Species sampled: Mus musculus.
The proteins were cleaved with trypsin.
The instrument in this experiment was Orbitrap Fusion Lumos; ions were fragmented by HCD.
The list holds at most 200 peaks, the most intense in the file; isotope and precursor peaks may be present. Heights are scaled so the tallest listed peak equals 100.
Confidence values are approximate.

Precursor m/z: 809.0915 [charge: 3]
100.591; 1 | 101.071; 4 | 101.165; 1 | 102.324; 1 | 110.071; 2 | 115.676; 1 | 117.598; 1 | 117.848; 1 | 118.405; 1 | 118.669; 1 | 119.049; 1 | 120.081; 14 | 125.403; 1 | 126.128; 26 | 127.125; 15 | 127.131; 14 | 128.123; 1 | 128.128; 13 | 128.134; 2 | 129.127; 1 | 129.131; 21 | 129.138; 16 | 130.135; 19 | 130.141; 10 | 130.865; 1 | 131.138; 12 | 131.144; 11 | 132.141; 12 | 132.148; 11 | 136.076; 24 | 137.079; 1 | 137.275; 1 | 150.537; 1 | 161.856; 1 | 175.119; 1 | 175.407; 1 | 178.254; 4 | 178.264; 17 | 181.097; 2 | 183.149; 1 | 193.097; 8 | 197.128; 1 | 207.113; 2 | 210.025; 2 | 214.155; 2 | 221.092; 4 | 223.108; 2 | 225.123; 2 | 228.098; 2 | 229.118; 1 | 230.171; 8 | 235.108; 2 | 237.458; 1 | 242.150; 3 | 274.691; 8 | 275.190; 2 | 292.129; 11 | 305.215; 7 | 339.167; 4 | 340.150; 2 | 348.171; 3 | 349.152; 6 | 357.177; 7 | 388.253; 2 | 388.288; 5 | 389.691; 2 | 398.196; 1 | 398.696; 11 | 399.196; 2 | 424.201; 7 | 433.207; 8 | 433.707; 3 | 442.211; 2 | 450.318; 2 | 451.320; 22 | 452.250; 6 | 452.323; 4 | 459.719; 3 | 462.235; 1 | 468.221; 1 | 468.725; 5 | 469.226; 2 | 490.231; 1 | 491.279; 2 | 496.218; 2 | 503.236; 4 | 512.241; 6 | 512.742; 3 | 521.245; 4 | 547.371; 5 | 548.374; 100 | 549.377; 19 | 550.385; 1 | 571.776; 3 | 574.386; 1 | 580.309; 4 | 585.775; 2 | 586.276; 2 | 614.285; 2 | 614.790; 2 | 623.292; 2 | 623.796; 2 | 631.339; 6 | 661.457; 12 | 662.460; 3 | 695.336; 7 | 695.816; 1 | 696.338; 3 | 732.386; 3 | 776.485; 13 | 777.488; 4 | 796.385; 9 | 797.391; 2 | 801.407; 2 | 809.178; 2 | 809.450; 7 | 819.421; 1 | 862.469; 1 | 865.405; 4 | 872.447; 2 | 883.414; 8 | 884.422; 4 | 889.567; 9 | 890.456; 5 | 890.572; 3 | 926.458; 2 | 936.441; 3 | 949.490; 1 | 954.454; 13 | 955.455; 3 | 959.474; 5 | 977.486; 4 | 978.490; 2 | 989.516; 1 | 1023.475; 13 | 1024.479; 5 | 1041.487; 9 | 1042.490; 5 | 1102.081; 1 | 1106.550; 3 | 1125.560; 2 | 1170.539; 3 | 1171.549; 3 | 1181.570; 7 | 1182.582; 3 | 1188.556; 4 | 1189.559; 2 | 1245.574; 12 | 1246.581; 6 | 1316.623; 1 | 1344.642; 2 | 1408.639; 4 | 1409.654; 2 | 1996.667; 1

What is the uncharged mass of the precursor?
Result 2424.253 Da; calc: (m/z − 1.00728) × 3.

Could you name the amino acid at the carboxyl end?
Lysine (K).

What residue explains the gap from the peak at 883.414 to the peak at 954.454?
The residue mass of alanine (A) is 71.037, which matches the gap of 71.040.

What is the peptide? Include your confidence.
[+304.2071]-M[+15.9949]QDTSASFGYQLDLPK[+304.2071]
Conf.: high

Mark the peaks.
101.071 [imm. Q], 120.081 [imm. F], 126.128 [reporter ion], 127.125 [reporter ion], 127.131 [reporter ion], 128.123 [reporter ion], 128.128 [reporter ion], 128.134 [reporter ion], 129.127 [reporter ion], 129.131 [reporter ion], 129.138 [reporter ion], 130.135 [reporter ion], 130.141 [reporter ion], 131.138 [reporter ion], 131.144 [reporter ion], 132.141 [reporter ion], 132.148 [reporter ion], 136.076 [imm. Y], 137.079 [imm. Y 13C], 193.097 [GY-28 internal], 207.113 [SF-28 internal], 214.155 [QL-28 internal], 221.092 [GY internal], 229.118 [LD internal], 235.108 [SF internal], 242.150 [QL internal], 274.691 [y(2)^2], 275.190 [y(2)^2 13C], 292.129 [YQ internal], 305.215 [tag ion], 349.152 [GYQ internal], 357.177 [QLD internal], 451.320 [y(1)], 452.250 [b(1)], 452.323 [y(1) 13C], 462.235 [GYQL internal], 496.218 [FGYQ internal], 548.374 [y(2)], 549.377 [y(2) 13C], 550.385 [y(2) 13C2], 580.309 [b(2)], 631.339 [b(3)-64], 661.457 [y(3)], 662.460 [y(3) 13C], 695.336 [b(3)], 696.338 [b(3) 13C], 732.386 [b(4)-64], 776.485 [y(4)], 777.488 [y(4) 13C], 796.385 [b(4)], 797.391 [b(4) 13C], 819.421 [b(5)-64], 865.405 [b(5)-18], 883.414 [b(5)], 884.422 [b(5) 13C], 889.567 [y(5)], 890.456 [b(6)-64], 890.572 [y(5) 13C], 926.458 [a(6)], 936.441 [b(6)-18], 954.454 [b(6)], 955.455 [b(6) 13C], 977.486 [b(7)-64], 978.490 [b(7)-64 13C], 1023.475 [b(7)-18], 1024.479 [b(7)-18 13C], 1041.487 [b(7)], 1042.490 [b(7) 13C], 1170.539 [b(8)-18], 1171.549 [b(8)-18 13C], 1181.570 [b(9)-64], 1182.582 [b(9)-64 13C], 1188.556 [b(8)], 1189.559 [b(8) 13C], 1245.574 [b(9)], 1246.581 [b(9) 13C], 1344.642 [b(10)-64], 1408.639 [b(10)], 1409.654 [b(10) 13C]

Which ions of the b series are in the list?
b1, b2, b3, b4, b5, b6, b7, b8, b9 and b10.

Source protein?
Mitochondrial import receptor subunit TOM40 homolog (Tomm40, Q9QYA2), residues 294 to 309.